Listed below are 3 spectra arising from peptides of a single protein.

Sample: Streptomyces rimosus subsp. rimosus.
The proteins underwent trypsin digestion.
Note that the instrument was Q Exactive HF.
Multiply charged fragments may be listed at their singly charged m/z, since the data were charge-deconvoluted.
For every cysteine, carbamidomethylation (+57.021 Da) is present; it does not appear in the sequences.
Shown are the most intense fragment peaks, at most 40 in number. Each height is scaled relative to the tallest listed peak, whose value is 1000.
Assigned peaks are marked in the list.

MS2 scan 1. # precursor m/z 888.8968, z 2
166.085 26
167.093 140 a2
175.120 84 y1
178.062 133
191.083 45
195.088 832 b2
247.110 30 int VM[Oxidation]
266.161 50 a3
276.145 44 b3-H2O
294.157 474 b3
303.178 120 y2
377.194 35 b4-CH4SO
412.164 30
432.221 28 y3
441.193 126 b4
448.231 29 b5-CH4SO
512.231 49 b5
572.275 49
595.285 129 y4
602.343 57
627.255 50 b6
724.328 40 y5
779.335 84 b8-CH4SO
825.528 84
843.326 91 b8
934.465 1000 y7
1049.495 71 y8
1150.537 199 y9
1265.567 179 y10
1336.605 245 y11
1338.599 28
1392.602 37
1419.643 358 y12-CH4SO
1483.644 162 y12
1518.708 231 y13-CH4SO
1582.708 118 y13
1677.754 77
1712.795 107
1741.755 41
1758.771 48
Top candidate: GHVM[Oxidation]ADTDPLEYEQR - high

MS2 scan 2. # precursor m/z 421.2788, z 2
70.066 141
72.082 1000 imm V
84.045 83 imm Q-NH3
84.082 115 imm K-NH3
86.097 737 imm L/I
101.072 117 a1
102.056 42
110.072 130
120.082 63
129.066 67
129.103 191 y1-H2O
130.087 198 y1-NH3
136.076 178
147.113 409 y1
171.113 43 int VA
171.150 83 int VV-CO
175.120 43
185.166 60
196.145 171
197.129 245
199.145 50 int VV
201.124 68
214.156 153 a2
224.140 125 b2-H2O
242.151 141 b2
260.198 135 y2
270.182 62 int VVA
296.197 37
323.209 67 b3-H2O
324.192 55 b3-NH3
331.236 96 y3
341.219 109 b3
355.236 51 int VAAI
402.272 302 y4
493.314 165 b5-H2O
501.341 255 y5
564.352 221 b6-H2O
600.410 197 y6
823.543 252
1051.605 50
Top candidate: QLVVAAIK - high

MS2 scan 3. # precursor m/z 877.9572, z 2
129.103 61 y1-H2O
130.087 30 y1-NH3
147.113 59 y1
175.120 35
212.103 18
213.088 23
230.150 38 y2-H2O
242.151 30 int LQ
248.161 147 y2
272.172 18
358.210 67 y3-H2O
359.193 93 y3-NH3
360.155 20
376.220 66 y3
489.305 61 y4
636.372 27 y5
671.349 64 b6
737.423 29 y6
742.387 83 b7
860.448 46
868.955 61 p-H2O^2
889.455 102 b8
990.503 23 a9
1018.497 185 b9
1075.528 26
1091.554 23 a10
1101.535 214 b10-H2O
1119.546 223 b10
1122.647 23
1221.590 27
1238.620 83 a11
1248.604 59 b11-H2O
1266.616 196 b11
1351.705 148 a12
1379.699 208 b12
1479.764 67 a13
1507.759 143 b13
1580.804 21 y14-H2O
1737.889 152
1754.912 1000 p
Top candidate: RLNSAEAFETFLQTK - high

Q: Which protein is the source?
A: Multifunctional 2-oxoglutarate metabolism enzyme (kgd, A0ABY3YYC2).

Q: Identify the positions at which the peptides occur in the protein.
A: QLVVAAIK (272-279), GHVMADTDPLEYEQR (447-461), RLNSAEAFETFLQTK (548-562).

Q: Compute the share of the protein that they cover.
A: The coverage comes to 38 of 1281 residues, or 3%.